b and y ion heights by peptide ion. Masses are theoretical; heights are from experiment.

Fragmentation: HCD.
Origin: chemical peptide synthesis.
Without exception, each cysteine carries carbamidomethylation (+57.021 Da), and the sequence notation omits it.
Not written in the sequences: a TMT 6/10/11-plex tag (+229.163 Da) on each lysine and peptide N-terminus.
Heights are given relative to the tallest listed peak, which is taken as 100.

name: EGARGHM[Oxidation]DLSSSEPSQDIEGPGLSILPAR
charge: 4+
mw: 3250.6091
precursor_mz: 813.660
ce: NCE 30
msms:
  175.119: 7  # y1
  343.209: 27  # y3
  359.213: 2  # b1
  456.293: 17  # y4
  462.287: 14  # y9++
  490.798: 6  # y10++
  534.917: 2  # b13+++
  550.261: 5  # b8++
  567.268: 4  # b14+++
  569.377: 11  # y5
  596.279: 2  # b15+++
  606.803: 3  # b9++
  638.965: 1  # b16+++
  643.372: 1  # b4
  650.319: 5  # b10++
  656.409: 38  # y6
  677.308: 26  # b17+++
  693.835: 5  # b11++
  715.002: 2  # b18+++
  737.351: 7  # b12++
  758.016: 4  # b19+++
  769.493: 6  # y7
  777.024: 4  # b20+++
  801.873: 100  # b13++
  825.446: 2  # y16++
  826.515: 7  # y8
  828.382: 5  # b22+++
  837.453: 2  # b6
  850.399: 3  # b14++
  893.915: 10  # b15++
  923.567: 29  # y9
  957.944: 9  # b16++
  980.589: 42  # y10
  1015.458: 45  # b17++
  1026.506: 2  # b28+++
  1072.000: 12  # b18++
  1099.515: 3  # b8
  1109.631: 37  # y11
  1136.521: 21  # b19++
  1165.032: 18  # b20++
  1222.715: 5  # y12
  1242.069: 3  # b22++
  1337.742: 5  # y13
  1602.738: 2  # b13

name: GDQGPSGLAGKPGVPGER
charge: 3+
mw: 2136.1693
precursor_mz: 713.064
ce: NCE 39
msms:
  175.119: 63  # y1
  287.192: 10  # b1
  304.162: 2  # y2
  361.183: 4  # y3
  402.219: 79  # b2
  458.236: 67  # y4
  530.277: 25  # b3
  534.822: 5  # y8++
  557.304: 7  # y5
  563.333: 15  # y9++
  587.299: 32  # b4
  598.851: 12  # y10++
  614.326: 9  # y6
  655.393: 6  # y11++
  683.904: 8  # y12++
  711.378: 100  # y7
  713.906: 65  # b11++
  727.420: 3  # y13++
  762.433: 2  # b12++
  771.383: 7  # b6
  775.946: 16  # y14++
  790.943: 27  # b13++
  804.457: 21  # y15++
  828.405: 28  # b7
  840.478: 29  # b14++
  868.486: 18  # y16++
  917.515: 4  # b16++
  926.000: 4  # y17++
  941.489: 14  # b8
  982.036: 15  # b17++
  1012.526: 9  # b9
  1069.548: 6  # b10
  1125.658: 12  # y9
  1196.695: 12  # y10
  1309.779: 2  # y11
  1366.800: 4  # y12
  1453.832: 2  # y13
  1550.885: 1  # y14

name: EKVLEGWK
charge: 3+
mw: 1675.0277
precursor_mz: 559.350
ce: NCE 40
msms:
  358.739: 59  # b2++
  359.213: 36  # b1
  376.276: 86  # y1
  408.273: 70  # b3++
  464.815: 47  # b4++
  529.337: 48  # b5++
  557.847: 29  # b6++
  562.355: 41  # y2
  619.377: 100  # y3
  650.887: 10  # b7++
  659.418: 40  # y7++
  716.471: 20  # b2
  748.419: 61  # y4
  815.539: 17  # b3
  861.503: 48  # y5
  928.623: 13  # b4
  960.572: 26  # y6
  1057.666: 16  # b5
  1114.687: 14  # b6
  1300.767: 2  # b7

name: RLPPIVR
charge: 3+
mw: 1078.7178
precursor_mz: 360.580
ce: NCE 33
msms:
  175.119: 45  # y1
  193.639: 100  # b1++
  194.139: 13  # y3++
  242.666: 7  # y4++
  250.181: 11  # b2++
  274.187: 14  # y2
  291.192: 20  # y5++
  298.708: 21  # b3++
  347.234: 32  # b4++
  347.734: 11  # y6++
  386.271: 14  # b1
  387.271: 25  # y3
  403.776: 37  # b5++
  453.310: 10  # b6++
  484.324: 75  # y4
  499.355: 1  # b2
  581.377: 33  # y5
  694.461: 5  # y6
  806.545: 2  # b5

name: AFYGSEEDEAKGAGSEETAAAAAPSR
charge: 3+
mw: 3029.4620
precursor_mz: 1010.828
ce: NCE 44
msms:
  175.119: 31  # y1
  262.151: 3  # y2
  301.207: 100  # b1
  359.204: 30  # y3
  430.241: 17  # y4
  448.276: 57  # b2
  501.278: 13  # y5
  572.315: 10  # y6
  611.339: 23  # b3
  643.352: 11  # y7
  668.361: 20  # b4
  714.389: 12  # y8
  755.393: 16  # b5
  815.437: 19  # y9
  843.425: 7  # b11++
  851.950: 2  # y16++
  871.935: 6  # b12++
  884.435: 15  # b6
  887.468: 2  # y17++
  907.454: 4  # b13++
  935.965: 3  # b14++
  944.480: 13  # y10
  951.990: 2  # y18++
  979.481: 2  # b15++
  1013.478: 8  # b7
  1044.002: 3  # b16++
  1073.522: 4  # y11
  1108.523: 3  # b17++
  1128.505: 24  # b8
  1159.047: 1  # b18++
  1160.554: 5  # y12
  1194.566: 1  # b19++
  1210.572: 1  # y23++
  1217.576: 12  # y13
  1257.547: 10  # b9
  1288.613: 6  # y14
  1328.584: 6  # b10
  1345.634: 23  # y15
  1702.892: 2  # y16